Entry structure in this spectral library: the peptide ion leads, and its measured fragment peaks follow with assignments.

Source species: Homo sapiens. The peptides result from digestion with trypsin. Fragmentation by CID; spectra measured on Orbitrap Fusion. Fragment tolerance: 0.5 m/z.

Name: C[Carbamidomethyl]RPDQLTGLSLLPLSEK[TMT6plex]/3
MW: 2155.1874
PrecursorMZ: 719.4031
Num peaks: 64
376.2 9 y(1)
377.1 2 y(1) 13C
392.6 2
401.8 24 y(5)++
458.4 3 y(6)++
473.3 3
475.3 2
505.3 8 y(2)
515.2 2
521.4 3 b(9)++
555.7 2
564.9 3 b(10)++
592.3 11 y(3)
593.2 3 y(3) 13C
598.3 2
606.0 2
612.4 20 b(11)-H2O++
613.3 3
621.4 11 b(11)++
622.2 5
627.2 2
633.1 2
646.0 2
647.1 2
648.4 5
664.1 6
669.0 17 b(12)-H2O++
669.9 7
678.1 100 b(12)++
678.9 18
698.6 2
701.6 2
702.4 2
705.4 2 y(4)
706.4 2
708.0 2
727.1 2
763.2 2
770.2 2
774.6 2
782.8 2
783.5 8
790.3 2
801.2 4
802.5 70 y(5)
803.4 35 y(5) 13C
804.4 5
805.4 3
818.0 3
821.2 2
826.5 10 b(15)++
827.4 5
843.3 2 a(7)
864.0 6
882.3 4
891.1 9 b(16)++
891.9 6
915.5 8 y(6)
916.5 3 y(6) 13C
1028.6 2 y(7)
1111.5 2
1354.6 6 b(12)
1355.7 13
1356.6 4
Match confidence: 99%